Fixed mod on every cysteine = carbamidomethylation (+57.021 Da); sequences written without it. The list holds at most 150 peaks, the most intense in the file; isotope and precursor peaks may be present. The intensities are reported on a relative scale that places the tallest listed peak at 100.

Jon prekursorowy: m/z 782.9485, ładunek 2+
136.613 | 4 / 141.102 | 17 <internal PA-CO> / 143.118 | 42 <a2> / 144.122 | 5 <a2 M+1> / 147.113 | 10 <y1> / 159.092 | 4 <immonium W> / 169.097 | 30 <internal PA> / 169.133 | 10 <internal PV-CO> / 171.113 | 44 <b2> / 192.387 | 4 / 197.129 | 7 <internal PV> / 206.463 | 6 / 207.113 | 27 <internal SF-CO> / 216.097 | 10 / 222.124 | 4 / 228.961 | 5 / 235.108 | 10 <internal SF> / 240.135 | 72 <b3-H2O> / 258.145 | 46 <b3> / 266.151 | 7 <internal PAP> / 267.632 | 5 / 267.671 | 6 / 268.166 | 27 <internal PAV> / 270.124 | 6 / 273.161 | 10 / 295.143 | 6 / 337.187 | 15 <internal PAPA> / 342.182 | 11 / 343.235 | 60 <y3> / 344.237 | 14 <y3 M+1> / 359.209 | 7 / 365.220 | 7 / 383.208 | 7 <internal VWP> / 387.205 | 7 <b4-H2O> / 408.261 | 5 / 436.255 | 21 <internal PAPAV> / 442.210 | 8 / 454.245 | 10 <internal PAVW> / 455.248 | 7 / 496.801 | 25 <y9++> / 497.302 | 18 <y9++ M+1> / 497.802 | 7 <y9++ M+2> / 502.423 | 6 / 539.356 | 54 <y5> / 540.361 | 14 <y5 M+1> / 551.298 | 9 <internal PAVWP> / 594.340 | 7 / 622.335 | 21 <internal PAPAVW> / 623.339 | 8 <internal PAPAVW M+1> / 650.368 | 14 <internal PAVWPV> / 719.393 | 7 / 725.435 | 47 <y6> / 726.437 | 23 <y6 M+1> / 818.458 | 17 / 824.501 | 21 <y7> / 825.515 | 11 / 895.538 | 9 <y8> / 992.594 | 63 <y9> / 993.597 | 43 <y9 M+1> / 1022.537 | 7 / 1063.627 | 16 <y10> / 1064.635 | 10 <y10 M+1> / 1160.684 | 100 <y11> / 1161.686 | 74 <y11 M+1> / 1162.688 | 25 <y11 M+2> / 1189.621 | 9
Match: GISFPAPAVWPVPVK
Confidence in the match: 99%
Other contenders: none close
Modified residues: none
Precursor mass error: +0.7 ppm
Explained intensity: 86%
Bonds covered: 11 of 14
Protein: Lipoprotein with Yx(FWY)xxD motif (Fjoh_0163, A5FNL6)
Residues: 280-294
Species: Flavobacterium johnsoniae
Measured neutral mass: 1563.882 Da

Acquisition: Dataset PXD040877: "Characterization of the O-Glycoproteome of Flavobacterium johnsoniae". Taxon: Flavobacterium johnsoniae UW101. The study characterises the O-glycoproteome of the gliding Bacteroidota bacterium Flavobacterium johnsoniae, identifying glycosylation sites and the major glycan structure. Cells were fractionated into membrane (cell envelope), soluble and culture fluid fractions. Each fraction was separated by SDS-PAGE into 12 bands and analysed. Conditions of this sample: strain: UW101; extract: SDS-PAGE gel bands, trypsin digest. Digestion: trypsin. Source instrument: Orbitrap Fusion Lumos.